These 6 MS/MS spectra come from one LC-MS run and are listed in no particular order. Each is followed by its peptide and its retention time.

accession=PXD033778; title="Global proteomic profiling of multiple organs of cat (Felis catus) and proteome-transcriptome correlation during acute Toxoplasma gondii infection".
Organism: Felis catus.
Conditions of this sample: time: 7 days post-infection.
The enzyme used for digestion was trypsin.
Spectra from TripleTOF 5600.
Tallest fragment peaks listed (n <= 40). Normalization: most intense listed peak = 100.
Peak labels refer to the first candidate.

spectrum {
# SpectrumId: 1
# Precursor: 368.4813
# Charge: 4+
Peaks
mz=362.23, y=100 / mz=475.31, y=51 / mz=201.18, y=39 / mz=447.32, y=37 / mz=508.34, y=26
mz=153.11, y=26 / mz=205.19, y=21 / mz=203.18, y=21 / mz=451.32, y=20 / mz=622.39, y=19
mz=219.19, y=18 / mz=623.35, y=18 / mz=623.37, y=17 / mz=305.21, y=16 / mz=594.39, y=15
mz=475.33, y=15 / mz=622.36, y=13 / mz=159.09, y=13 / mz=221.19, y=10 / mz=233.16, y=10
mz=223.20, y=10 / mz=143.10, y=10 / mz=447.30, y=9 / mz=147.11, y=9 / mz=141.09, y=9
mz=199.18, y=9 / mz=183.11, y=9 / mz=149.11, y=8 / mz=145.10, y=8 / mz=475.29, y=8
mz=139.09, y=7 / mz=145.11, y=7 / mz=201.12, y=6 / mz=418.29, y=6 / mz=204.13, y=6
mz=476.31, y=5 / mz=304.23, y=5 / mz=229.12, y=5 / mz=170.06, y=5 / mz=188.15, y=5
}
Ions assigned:
y1 451.32
y2 508.34
b1 362.23
b2 475.31
a2 447.32
a3 594.39
internal ID-CO 201.12
internal ID 229.12
intact tag 305.21
Interpretation: (itraq8)-GLFIIDGK(itraq8) (99%)
tR = 32.0 min

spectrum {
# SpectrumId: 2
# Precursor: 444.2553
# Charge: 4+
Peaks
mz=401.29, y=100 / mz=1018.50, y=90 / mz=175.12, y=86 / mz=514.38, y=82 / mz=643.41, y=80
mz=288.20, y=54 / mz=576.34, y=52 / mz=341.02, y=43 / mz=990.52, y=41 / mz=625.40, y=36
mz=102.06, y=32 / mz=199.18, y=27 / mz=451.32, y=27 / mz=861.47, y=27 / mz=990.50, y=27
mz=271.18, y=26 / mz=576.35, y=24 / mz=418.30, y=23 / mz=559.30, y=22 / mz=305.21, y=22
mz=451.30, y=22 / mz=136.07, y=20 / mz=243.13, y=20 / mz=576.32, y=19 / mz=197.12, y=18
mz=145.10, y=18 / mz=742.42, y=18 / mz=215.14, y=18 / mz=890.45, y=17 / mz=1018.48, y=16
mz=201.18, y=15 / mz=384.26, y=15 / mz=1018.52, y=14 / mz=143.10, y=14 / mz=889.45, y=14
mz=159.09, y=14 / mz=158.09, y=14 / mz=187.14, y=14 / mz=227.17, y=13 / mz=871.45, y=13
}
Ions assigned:
y1 175.12
y2 288.20
y3 401.29
y4 514.38
y5 643.41
b2 576.34
b5 889.45
b6 1018.50
y1-NH3 158.09
y2-NH3 271.18
y3-NH3 384.26
y5-H2O 625.40
b2-NH3 559.30
b4-H2O 742.42
b5-H2O 871.45
a5 861.47
a6 990.50
internal IL-CO 199.18
internal EI-CO 215.14
internal IL 227.17
internal EI 243.13
imm. E 102.06
Interpretation: (itraq8)-RDPSEEIEILLR (99%)
tR = 34.4 min

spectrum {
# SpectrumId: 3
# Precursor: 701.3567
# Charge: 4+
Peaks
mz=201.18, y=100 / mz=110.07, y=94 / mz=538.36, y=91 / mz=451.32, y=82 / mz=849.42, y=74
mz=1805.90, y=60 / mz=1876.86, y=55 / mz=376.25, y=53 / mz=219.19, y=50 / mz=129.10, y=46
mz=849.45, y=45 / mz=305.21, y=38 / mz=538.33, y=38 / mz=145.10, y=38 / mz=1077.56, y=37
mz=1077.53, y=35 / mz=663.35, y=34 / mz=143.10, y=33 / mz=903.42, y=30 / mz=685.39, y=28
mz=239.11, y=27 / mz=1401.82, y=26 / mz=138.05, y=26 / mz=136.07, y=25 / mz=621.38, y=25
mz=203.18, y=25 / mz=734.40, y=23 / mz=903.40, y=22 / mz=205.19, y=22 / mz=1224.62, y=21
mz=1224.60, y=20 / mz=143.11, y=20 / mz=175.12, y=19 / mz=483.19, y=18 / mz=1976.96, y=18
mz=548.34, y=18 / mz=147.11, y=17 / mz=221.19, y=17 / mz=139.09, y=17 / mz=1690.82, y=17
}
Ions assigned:
y1 451.32
y2 538.36
y3 685.39
b1 376.25
b4 663.35
b5 734.40
b6 849.42
b8 1077.53
b9 1224.60
b13 1690.82
b14++ 903.42
b15 1876.86
internal TH 239.11
imm. H 110.07
intact tag 305.21
Interpretation: (itraq8)-ATGEADVEFVTHEDAVAAM(ox)SK(itraq8) (99%)
tR = 27.2 min

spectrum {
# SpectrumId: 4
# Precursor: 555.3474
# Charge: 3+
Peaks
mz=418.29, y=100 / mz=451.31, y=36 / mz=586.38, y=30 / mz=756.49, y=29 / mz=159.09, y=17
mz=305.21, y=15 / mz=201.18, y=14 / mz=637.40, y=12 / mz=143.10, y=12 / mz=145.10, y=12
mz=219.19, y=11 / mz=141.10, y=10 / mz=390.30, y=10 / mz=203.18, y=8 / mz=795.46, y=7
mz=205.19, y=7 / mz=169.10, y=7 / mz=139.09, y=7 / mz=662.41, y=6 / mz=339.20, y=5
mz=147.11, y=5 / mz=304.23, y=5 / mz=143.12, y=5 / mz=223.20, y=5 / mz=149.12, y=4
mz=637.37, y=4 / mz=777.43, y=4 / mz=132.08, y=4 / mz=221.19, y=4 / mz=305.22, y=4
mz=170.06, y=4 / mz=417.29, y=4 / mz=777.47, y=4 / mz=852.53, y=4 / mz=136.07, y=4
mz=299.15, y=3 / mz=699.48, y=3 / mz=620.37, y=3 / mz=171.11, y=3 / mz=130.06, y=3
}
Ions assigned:
y1 451.31
y4 795.46
b1 418.29
b3 586.38
b5 756.49
y2-NH3 620.37
a1 390.30
internal LG-CO 143.12
internal PA 169.10
internal LG 171.11
internal PALG 339.20
imm. W 159.09
Interpretation: (itraq8)-IPALGLGTWK(itraq8) (99%)
tR = 36.1 min

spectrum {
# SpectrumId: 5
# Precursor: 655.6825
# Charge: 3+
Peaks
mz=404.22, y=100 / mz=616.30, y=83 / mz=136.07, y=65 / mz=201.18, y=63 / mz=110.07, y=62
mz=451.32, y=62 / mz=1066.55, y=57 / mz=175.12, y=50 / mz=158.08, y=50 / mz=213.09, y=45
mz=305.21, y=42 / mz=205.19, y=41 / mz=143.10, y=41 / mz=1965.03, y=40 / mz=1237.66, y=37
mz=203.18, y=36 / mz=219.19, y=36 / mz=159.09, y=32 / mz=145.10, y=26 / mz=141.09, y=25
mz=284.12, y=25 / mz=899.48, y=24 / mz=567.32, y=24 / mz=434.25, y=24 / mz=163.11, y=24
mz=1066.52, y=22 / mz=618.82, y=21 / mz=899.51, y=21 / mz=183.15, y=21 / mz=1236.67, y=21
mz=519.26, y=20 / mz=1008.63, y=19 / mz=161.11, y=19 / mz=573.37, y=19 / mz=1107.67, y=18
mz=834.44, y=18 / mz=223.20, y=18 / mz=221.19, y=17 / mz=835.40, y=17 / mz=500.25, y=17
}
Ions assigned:
y1 175.12
y4 404.22
y5 519.26
y6 616.30
y9 899.48
b2 567.32
b6 1066.55
b8 1236.67
b8++ 618.82
b4-H2O 834.44
prec 1965.03
internal PDA 284.12
internal DREV 500.25
Interpretation: (itraq8)-FDREVDIGIPDATGR (99%)
tR = 28.6 min

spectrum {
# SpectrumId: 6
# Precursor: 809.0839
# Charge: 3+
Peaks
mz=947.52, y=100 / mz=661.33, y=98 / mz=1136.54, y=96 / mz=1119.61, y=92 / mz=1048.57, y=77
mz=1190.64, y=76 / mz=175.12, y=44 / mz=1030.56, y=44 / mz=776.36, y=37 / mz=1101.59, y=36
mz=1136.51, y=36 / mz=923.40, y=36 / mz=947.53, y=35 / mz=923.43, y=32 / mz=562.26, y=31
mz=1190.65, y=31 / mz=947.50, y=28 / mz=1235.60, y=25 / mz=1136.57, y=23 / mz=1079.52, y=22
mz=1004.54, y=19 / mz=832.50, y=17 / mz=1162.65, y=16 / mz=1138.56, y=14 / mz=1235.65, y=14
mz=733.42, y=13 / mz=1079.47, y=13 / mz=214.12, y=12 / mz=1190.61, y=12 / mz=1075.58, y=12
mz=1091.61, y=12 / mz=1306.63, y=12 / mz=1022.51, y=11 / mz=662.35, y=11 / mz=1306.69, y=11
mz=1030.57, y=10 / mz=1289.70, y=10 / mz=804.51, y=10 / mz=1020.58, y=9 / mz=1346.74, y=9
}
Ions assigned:
y1 175.12
y5 562.26
y6 661.33
y7 776.36
y8 923.43
y9 1022.51
y10 1079.52
y11 1136.54
y12 1235.60
y13 1306.63
b5 733.42
b6 832.50
b7 947.52
b8 1048.57
b9 1119.61
b10 1190.64
b11 1289.70
b12 1346.74
b8-H2O 1030.56
b9-H2O 1101.59
a8 1020.58
a9 1091.61
a10 1162.65
internal GGV 214.12
Interpretation: (itraq8)-RGTGGVDTAAVGGVFDVSNADR (99%)
tR = 26.8 min